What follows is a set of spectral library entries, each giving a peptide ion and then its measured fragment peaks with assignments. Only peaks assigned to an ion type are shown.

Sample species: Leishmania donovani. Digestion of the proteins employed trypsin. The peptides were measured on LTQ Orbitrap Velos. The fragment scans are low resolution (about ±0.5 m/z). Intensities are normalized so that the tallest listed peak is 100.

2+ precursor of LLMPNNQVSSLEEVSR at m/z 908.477
490.19 19 y4
551.27 16 b5-H2O
729.91 100 y13^2
732.36 15 y6
794.34 23 b7-NH3
795.37 37 y14^2
811.45 19 b7
819.45 16 y7
906.46 28 y8
1005.53 83 y9
1247.58 22 y11
1458.64 89 y13
1589.68 25 y14
Match probability: 99%